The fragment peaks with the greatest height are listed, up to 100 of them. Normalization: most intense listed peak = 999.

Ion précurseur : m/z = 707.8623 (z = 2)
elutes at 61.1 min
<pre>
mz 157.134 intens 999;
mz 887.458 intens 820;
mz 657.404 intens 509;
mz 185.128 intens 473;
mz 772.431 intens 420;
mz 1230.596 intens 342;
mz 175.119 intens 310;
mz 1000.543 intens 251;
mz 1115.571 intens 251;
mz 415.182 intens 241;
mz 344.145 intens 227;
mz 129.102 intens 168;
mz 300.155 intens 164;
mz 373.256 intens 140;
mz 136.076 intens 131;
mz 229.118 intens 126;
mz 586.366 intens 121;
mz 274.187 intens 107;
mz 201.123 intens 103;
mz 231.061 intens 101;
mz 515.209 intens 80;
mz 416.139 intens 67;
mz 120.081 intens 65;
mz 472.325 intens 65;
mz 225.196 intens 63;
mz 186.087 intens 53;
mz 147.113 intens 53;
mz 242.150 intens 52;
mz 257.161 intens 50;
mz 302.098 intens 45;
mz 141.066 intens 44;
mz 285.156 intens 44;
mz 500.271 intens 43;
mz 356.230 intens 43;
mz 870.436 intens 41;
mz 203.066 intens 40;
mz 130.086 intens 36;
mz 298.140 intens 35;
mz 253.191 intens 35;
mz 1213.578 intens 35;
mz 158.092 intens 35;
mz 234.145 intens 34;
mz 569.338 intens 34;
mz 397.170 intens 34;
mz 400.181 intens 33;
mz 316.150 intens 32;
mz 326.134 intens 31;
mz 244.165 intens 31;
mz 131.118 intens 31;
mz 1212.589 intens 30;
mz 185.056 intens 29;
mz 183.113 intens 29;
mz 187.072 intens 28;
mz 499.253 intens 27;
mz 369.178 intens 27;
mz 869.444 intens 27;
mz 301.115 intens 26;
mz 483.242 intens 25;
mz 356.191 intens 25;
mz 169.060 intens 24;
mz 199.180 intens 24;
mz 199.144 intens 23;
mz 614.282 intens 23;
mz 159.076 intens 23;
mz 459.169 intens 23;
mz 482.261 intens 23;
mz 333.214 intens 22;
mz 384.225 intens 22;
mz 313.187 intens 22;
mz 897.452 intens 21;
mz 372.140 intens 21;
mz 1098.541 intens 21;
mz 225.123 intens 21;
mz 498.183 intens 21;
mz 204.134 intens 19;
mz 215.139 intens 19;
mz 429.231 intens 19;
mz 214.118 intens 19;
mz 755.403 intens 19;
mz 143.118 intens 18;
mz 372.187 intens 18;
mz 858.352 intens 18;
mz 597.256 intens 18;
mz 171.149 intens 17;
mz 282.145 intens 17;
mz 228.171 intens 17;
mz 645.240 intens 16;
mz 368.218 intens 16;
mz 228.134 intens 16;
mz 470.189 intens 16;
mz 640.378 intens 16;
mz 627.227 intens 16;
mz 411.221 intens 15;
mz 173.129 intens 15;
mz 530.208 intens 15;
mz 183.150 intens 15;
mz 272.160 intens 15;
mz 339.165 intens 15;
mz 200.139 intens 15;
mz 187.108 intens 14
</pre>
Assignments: 175.119 y1 | 274.187 y2 | 373.256 y3 | 472.325 y4 | 586.366 y5 | 657.404 y6 | 772.431 y7 | 887.458 y8 | 1000.543 y9 | 1115.571 y10 | 1230.596 y11 | 185.128 b2 | 300.155 b3 | 415.182 b4 | 158.092 y1-17 | 257.161 y2-17 | 356.230 y3-17 | 569.338 y5-17 | 640.378 y6-17 | 755.403 y7-17 | 869.444 y8-18 | 870.436 y8-17 | 1098.541 y10-17 | 1212.589 y11-18 | 1213.578 y11-17 | 282.145 b3-18 | 397.170 b4-18 | 157.134 a2 | 272.160 a3 | 159.076 internal DA-28 | 171.149 internal VV-28 | 186.087 internal AN | 187.072 internal DA | 199.144 internal VV | 201.123 internal LD-28 | 203.066 internal DD-28 | 214.118 internal NV | 229.118 internal LD | 231.061 internal DD | 285.156 internal ANV | 301.115 internal DAN | 302.098 internal DDA | 313.187 internal NVV | 344.145 internal LDD | 384.225 internal ANVV | 400.181 internal DANV | 416.139 internal DDAN | 459.169 internal DDID
ID: ALDDIDDANVVVR
Conf.: 99%
PTMs: none
Elemental formula: C59H99N17O23
Theoretical neutral mass: 1413.7100 Da
Share of listed intensity explained: 80%
Species: Treponema denticola

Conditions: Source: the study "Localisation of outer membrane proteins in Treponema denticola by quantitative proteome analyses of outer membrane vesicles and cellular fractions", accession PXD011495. Sample organism: Treponema denticola ATCC 35405. The sample: strain: ATCC 35405. The protease used was trypsin. Instrument | Q Exactive.